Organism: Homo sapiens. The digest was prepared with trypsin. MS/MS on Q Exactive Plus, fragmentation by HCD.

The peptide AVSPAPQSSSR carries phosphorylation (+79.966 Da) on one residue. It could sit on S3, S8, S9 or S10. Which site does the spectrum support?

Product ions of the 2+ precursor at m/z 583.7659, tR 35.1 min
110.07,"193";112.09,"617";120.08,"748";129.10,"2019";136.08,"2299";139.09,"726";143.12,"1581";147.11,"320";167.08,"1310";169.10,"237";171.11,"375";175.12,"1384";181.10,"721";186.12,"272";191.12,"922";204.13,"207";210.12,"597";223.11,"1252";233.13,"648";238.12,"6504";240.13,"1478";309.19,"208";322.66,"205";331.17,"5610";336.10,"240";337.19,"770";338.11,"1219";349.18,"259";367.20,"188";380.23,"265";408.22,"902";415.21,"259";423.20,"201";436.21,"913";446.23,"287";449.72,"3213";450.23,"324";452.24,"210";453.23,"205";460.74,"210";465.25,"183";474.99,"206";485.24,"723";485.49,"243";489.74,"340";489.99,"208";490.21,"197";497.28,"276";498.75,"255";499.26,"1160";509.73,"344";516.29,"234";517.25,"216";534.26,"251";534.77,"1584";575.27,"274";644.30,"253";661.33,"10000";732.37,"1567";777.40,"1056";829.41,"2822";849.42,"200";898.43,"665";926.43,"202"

S3, not S8, is consistent with y6 at 661.33, y7 at 732.37 and y8 at 829.41. Judged by y6 at 661.33, y7 at 732.37 and y8 at 829.41, the fit is to S3 and not to S9. It is S3, and not S10, that fits y6 at 661.33, y7 at 732.37 and y8 at 829.41. Site = S3; peptide = AVS(+79.97)PAPQSSSR.

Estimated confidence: 99%
Peak labels:
112.09  Imm-R-NH3
143.12  a2
169.10  int PA
171.11  b2
175.12  y1
240.13  b3-H3PO4
322.66  y6-NH3++
331.17  y6++
336.10  int S(+79.97)PA
337.19  b4-H3PO4
338.11  b3
349.18  y3
408.22  b5-H3PO4
415.21  y8++
436.21  y4
449.72  y9-H3PO4++
499.26  y10-H3PO4++
534.77  precursor-H3PO4++
644.30  y6-NH3
661.33  y6
732.37  y7
829.41  y8
898.43  y9-H3PO4